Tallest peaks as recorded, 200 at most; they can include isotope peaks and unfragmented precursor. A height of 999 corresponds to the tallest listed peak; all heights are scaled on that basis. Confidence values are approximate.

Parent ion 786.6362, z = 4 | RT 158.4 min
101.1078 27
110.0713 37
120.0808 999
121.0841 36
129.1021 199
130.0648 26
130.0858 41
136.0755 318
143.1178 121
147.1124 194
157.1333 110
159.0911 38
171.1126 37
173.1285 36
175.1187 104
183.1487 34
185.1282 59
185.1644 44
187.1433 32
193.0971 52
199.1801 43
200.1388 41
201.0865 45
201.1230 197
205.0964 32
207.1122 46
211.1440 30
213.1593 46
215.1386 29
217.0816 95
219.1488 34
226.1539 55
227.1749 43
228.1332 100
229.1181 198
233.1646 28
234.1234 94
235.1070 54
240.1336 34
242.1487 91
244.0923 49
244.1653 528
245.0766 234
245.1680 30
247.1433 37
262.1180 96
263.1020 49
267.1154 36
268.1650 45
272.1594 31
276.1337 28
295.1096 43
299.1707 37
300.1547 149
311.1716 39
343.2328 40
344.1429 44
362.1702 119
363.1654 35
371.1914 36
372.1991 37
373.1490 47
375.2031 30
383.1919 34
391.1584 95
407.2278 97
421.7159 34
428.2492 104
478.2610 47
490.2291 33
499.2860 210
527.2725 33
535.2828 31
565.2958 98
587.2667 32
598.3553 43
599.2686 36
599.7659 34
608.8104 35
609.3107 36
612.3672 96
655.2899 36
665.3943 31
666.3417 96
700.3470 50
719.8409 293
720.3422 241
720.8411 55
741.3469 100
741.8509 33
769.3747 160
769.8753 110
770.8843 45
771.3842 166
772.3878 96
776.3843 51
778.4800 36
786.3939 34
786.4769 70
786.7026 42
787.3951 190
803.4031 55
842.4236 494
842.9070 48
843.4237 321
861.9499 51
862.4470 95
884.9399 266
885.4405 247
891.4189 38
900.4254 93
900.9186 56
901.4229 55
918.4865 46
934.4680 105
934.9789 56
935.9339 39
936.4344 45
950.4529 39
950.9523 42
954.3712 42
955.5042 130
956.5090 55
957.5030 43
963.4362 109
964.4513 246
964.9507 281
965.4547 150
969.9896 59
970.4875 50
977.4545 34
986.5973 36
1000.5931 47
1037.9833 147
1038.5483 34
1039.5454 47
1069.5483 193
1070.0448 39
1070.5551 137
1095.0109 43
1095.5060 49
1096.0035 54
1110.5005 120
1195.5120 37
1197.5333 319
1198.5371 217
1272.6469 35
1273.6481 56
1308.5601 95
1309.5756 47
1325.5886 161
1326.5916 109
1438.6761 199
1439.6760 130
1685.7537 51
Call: DEVKDLAALNFGADFVLQSFC(cam)HTSAYPK - very high, 99%
Theoretical neutral mass: 3142.5070 Da
Mass error: +2.8 ppm
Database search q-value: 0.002
Peaks accounted for: 120.08 -> imm. F | 244.17 -> y2 | 842.42 -> b8 | 843.42 -> b8 13C | 1197.53 -> y10 | 136.08 -> imm. Y | 719.84 -> y12++ | 964.95 -> y17++ 13C | 964.45 -> y17++ | 720.34 -> y12++ 13C | 245.08 -> b2 | 1198.54 -> y10 13C | 129.10 -> y1-H2O | 1438.68 -> y12 | 229.12 -> int(EV) | 201.12 -> int(EV-CO) | 147.11 -> y1 | 1069.55 -> b10 | 771.38 -> b7 | 1325.59 -> y11 | 769.37 -> y13++ | 965.45 -> y17++ 13C2 | 300.15 -> int(DLA) | 1037.98 -> y18++ | 1070.56 -> b10 13C | 955.50 -> b9 | 1439.68 -> y12 13C | 1110.50 -> y9 | 362.17 -> int(DFV) | 157.13 -> int(LA-CO) | 769.88 -> y13++ 13C | 963.44 -> y8 | 1326.59 -> y11 13C | 428.25 -> int(KDLA) | 228.13 -> int(LN) | 565.30 -> y5 | 407.23 -> y3 | 666.34 -> y6 | 262.12 -> int(NF) | 772.39 -> b7 13C | 391.16 -> int(FGAD) | 1308.56 -> y11-NH3 | 217.08 -> a2 | 234.12 -> int(NF-CO) | 900.43 -> y15++ | 242.15 -> int(LQ) | 185.13 -> int(LA) | 1273.65 -> b12 | 956.51 -> b9 13C | 226.15 -> y2-H2O | 720.84 -> y12++ 13C2 | 803.40 -> y7 | 235.11 -> int(SF) | 1096.00 -> y19++ 13C2 | 700.35 -> b6 | 244.09 -> int(GAD) | 263.10 -> int(DF) | 1095.51 -> y19++ 13C | 842.91 -> y14++ | 478.26 -> y4 | 207.11 -> int(SF-CO) | 213.16 -> int(VL) | 936.43 -> y16++ 13C | 344.14 -> b3 | 185.16 -> int(VL-CO) | 1095.01 -> y19++ | 200.14 -> int(LN-CO) | 130.09 -> y1-NH3 | 935.93 -> y16++ | 891.42 -> y24+++ | 247.14 -> int(FV) | 299.17 -> int(ALN) | 110.07 -> imm. H | 599.27 -> y10++ | 371.19 -> int(DLAA) | 121.08 -> imm. F 13C | 609.31 -> b11++ 13C | 363.17 -> int(QSF) | 608.81 -> b11++ | 599.77 -> y10++ 13C | 219.15 -> int(FV-CO) | 421.72 -> b8++ | 205.10 -> int(FG) | 587.27 -> b5 | 535.28 -> b10++ | 375.20 -> int(LNF) | 245.17 -> y2 13C | 276.13 -> int(FGA) | 101.11 -> imm. K

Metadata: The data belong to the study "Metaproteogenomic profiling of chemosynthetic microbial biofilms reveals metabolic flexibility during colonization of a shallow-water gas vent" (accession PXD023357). Sample details: organism: microbial mat metagenome (Epsilon- and Gammaproteobacteria); material: filamentous microbial biofilm; setting: shallow-water marine gas vent, about 3 m depth; extract: total protein, Laemmli buffer and urea, in-gel trypsin digest; method: label-free nanoLC-MS/MS, C18, Q Exactive HF, data-dependent acquisition. Digested with trypsin.